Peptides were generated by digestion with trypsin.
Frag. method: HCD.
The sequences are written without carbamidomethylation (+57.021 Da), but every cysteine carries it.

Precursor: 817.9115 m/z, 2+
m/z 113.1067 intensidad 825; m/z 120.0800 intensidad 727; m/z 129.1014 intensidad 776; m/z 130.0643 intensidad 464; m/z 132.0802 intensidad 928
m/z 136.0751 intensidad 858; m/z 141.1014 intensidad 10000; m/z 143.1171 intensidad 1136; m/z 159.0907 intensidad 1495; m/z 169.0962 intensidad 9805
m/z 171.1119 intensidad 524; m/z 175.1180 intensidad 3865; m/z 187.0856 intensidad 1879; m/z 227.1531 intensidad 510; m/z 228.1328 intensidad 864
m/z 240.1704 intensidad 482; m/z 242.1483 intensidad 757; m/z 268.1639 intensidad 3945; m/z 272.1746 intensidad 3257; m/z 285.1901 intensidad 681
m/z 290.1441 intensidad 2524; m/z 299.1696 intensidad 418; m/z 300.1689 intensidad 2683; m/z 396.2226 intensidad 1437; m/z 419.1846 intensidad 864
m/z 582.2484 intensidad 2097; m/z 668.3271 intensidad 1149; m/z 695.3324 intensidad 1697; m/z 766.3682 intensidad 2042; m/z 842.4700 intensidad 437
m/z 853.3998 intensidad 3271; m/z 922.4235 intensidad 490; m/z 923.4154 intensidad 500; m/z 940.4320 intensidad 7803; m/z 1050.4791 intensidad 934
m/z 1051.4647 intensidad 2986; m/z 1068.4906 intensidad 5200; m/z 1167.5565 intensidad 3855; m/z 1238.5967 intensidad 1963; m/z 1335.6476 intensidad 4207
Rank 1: IWPAVQSSALYEDR
Certainty: near certain
Mods: none; Calculated mass: 1633.8100 Da; Bond coverage: 12 of 13; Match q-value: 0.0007; Observed mass: 1633.808 Da; Peptide ends: one end was not made by the enzyme; Stretches of unproven order: I1-W2
Peak annotations: 136.0751 Y immonium | 141.1014 int. PA-CO | 143.1171 int. AV-CO | 159.0907 W immonium | 169.0962 int. PA | 171.1119 int. AV | 175.1180 y1 | 228.1328 int. VQ | 268.1639 int. PAV | 272.1746 a2 | 290.1441 y2 | 299.1696 int. AVQ | 300.1689 b2 | 396.2226 int. PAVQ | 419.1846 y3 | 582.2484 y4 | 668.3271 y12^2+ | 695.3324 y5 | 766.3682 y6 | 853.3998 y7 | 922.4235 y8-H2O | 940.4320 y8 | 1050.4791 y9-H2O | 1051.4647 y9-NH3 | 1068.4906 y9 | 1167.5565 y10 | 1238.5967 y11 | 1335.6476 y12